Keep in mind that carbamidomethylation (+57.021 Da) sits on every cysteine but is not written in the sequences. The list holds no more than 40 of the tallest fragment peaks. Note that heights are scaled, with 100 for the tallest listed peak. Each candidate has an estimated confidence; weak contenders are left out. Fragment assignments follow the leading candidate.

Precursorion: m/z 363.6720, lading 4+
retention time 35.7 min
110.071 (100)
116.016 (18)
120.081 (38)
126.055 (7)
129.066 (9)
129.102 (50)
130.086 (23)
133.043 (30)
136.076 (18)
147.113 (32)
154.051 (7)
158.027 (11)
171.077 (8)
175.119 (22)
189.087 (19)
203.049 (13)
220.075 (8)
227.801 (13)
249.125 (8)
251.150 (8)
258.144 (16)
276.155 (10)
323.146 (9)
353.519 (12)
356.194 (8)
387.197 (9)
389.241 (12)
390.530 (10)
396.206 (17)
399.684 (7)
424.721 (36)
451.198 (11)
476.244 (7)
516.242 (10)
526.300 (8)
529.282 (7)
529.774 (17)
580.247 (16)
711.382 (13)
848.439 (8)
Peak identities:
- y1, 147.11
- y2, 276.16
- y3, 389.24
- y4, 526.30
- y6, 711.38
- y6^2, 356.19
- y7, 848.44
- y7^2, 424.72
- y1-H2O, 129.10
- y1-NH3, 130.09
- y2-H2O, 258.14
- y9-H2O^2, 529.28
- y9-NH3^2, 529.77
- b10-NH3^2, 580.25
- a1, 133.04
- a2, 220.08
- internal HL, 251.15
- internal HGQ, 323.15
- immonium H, 110.07
Match: CSEQVHGQHLEK [0.99]
Modified residues: only the fixed ones
Calculated monoisotopic mass: 1450.6623 Da
Intensity explained: 60%
Cleavages seen: 6 of 11
From protein: MKIAA0297 protein (Tecpr2, Q6ZQE1)
Species: Mus musculus
Residues whose order the peaks leave open: C1-V5, G7-Q8

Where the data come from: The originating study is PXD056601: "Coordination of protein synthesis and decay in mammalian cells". Sample: Mus musculus. FASP digestion (TCEP reduction, iodoacetamide alkylation, trypsin/LysC), C18 StageTip desalting; nanoLC on 50 cm C18 column, 150 min gradient, Orbitrap Exploris 480, data-dependent HCD acquisition, label-free quantification. Cleaved with trypsin. The measurements used Orbitrap Exploris 480 as the mass spectrometer and HCD for fragmentation.